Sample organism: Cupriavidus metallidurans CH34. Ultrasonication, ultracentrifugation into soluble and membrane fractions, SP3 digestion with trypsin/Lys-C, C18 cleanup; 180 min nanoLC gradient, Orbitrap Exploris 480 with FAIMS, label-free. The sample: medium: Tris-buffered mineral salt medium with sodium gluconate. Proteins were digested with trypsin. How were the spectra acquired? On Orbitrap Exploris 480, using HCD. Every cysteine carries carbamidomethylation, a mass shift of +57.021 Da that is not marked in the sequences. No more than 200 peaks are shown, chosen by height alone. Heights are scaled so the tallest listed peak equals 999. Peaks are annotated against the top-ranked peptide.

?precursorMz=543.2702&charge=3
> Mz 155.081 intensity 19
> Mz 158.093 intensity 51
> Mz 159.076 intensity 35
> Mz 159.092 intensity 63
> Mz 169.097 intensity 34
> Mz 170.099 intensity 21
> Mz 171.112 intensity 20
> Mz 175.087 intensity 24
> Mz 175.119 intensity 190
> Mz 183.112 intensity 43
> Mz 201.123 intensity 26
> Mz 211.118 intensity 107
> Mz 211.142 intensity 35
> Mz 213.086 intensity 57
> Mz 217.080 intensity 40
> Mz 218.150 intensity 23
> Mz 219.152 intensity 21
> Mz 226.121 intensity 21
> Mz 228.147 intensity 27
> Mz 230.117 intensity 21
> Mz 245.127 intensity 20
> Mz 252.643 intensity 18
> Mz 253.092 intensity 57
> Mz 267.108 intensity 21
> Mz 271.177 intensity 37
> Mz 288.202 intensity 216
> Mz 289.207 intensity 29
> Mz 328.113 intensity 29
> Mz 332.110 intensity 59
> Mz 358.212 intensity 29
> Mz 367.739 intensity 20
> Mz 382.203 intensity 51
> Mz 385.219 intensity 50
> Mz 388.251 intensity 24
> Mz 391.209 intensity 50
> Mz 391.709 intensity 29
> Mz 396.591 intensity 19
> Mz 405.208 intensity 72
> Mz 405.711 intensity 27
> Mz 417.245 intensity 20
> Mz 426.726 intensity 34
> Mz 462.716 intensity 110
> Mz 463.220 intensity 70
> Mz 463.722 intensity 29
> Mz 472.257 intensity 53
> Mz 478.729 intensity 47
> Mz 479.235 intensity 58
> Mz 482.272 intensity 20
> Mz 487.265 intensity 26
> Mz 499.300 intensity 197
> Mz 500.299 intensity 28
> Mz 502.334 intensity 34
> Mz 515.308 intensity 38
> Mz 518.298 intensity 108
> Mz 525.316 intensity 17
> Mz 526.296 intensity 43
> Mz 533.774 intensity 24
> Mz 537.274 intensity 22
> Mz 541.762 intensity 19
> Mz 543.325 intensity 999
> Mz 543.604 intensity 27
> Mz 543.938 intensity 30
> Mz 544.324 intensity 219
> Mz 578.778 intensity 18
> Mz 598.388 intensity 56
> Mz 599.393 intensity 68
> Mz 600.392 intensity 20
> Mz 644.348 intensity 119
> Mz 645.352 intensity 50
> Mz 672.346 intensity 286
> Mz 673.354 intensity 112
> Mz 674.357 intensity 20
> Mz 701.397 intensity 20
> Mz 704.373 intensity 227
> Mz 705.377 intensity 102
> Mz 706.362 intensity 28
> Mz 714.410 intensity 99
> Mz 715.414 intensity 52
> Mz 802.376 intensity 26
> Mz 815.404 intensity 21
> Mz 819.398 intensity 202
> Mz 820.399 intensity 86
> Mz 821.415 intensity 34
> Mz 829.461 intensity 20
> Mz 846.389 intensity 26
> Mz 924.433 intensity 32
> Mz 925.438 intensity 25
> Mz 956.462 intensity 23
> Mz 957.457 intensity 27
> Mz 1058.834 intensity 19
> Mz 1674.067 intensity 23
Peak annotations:
175.12  y1 +R
288.20  y2 +L
417.25  y3 +E
518.30  y4 +T
704.37  y5 +W
819.40  y6 +D
956.46  y7 +H
478.73  y7²⁺
578.78  y9²⁺ +AE
228.15  b2 +AR
672.35  b6
405.21  b7²⁺ +H
924.43  b8 +D
462.72  b8²⁺
158.09  y1-NH3
271.18  y2-NH3
802.38  y6-NH3
211.12  b2-NH3
644.35  a6
537.27  precursor-H2O³⁺
245.13  PF internal
253.09  HD internal
267.11  EH internal
159.09  Imm-W
289.21  y2 isotope
405.71  b7²⁺ isotope
463.22  b8²⁺ isotope
463.72  b8²⁺ 2nd isotope
645.35  a6 isotope
673.35  b6 isotope
674.36  b6 2nd isotope
705.38  y5 isotope
820.40  y6 isotope
925.44  b8 isotope
957.46  y7 isotope
Candidates, best first:
#1 ARPFAEHDWTELR (99%)
Theoretical neutral mass: 1626.7903 Da
Mass error: -0.9 ppm
Backbone bonds with an ion: 9 of 12
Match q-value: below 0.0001
Protein match: oligopeptidase A (prlC, Q1LP49)